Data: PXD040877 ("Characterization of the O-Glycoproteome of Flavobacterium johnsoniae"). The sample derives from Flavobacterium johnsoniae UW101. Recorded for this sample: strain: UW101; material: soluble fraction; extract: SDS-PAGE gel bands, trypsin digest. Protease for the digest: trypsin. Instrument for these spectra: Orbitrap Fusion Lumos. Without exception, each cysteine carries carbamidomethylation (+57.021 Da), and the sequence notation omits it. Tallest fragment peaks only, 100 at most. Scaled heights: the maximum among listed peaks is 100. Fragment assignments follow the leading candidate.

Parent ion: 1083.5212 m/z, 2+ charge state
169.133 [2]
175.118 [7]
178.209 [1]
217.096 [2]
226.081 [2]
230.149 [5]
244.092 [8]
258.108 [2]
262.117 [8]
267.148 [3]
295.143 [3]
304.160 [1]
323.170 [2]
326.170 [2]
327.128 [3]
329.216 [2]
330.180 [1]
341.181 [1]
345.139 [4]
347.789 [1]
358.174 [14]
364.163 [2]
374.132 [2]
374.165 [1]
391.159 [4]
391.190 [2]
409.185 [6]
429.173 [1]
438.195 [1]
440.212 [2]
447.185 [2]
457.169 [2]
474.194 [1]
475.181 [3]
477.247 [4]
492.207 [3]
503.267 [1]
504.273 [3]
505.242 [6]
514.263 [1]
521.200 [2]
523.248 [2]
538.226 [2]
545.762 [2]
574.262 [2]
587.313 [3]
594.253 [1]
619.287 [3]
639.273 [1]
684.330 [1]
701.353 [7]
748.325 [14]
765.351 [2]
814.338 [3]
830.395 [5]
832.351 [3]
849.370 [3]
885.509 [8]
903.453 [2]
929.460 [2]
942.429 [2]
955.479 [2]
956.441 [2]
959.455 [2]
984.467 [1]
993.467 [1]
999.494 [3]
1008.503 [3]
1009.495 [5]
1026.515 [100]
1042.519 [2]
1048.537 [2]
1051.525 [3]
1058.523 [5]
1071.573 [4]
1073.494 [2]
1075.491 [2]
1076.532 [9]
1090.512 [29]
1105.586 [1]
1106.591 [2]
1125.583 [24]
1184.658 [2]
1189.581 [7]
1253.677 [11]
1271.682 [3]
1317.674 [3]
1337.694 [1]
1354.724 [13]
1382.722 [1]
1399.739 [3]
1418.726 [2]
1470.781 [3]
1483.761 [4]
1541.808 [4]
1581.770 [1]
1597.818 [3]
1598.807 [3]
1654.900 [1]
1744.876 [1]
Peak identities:
y_1	175.118
y_2	304.160
y_3	391.190
y_4	504.273
y_6	765.351
y_8	993.467
y_9	1090.512
y_9++	545.762
y_10	1189.581
y_11	1317.674
y_12	1418.726
b_3	358.174
b_4	505.242
b_5	619.287
b_6	748.325
b_7	849.370
b_9	1076.532
b_12++	701.353
y_3-NH3	374.165
y_5-CH4SO	587.313
y_7-CH4SO	830.395
y_8-CH4SO	929.460
y_9-CH4SO	1026.515
y_9-NH3	1073.494
y_10-CH4SO	1125.583
y_11-CH4SO	1253.677
y_12-CH4SO	1354.724
y_13-CH4SO	1483.761
y_14-CH4SO	1597.818
y_15-CH4SO	1744.876
b_7-NH3	832.351
b_8-H2O	959.455
b_9-H2O	1058.523
a_3	330.180
a_4	477.247
a_9	1048.537
precursor-CH4SO++	1051.525
PVE internal	326.170
NET-H2O internal	327.128
TKV internal	329.216
NET internal	345.139
FNE internal	391.159
FFN internal	409.185
PVEN internal	440.212
FNET internal	492.207
FFNE internal	538.226
First choice: (pyro)-QVFFNETKVPVENM(ox)LSER [very high, 99%]
Mods: cyclisation to pyroglutamate on the N-terminus and oxidation on M14 | Formula: C96H148N24O31S | Monoisotopic mass: 2165.0463 Da | Backbone bonds with an ion: 13 of 17 | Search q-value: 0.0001 | Source protein: Acyl-CoA dehydrogenase domain protein (Fjoh_4756, A5FAM0) | Position in protein: 238-255 | Observed mass: 2165.028 Da